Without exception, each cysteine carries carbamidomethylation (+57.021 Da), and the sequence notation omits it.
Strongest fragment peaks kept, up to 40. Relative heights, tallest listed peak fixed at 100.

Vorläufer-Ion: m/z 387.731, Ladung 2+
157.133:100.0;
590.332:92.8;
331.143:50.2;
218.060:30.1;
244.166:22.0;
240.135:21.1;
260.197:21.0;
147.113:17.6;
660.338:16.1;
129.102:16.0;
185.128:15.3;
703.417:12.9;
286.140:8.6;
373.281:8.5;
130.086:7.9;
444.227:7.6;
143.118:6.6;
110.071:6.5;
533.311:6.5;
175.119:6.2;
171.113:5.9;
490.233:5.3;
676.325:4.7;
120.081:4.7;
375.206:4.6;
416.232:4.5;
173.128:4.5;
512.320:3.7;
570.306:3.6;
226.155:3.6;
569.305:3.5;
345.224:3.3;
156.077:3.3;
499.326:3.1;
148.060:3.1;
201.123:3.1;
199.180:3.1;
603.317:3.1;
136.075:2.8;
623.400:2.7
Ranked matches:
  ALGCLLK	99%
Modified residues: only the fixed ones | Chemical formula: C34H63N9O9S | Theoretical neutral mass: 773.4469 Da | Specificity: one end was not made by the enzyme
Interpreted peaks: 147.113 = y1; 260.197 = y2; 373.281 = y3; 533.311 = y4; 590.332 = y5; 703.417 = y6; 185.128 = b2; 129.102 = y1-H2O; 130.086 = y1-NH3; 157.133 = a2; 143.118 = internal-LG-CO; 171.113 = internal-LG; 218.060 = internal-GC; 331.143 = internal-LGC; 444.227 = internal-LGCL

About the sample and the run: The digest was prepared with trypsin. Acquisition details: instrument Orbitrap Exploris 480, fragmentation HCD.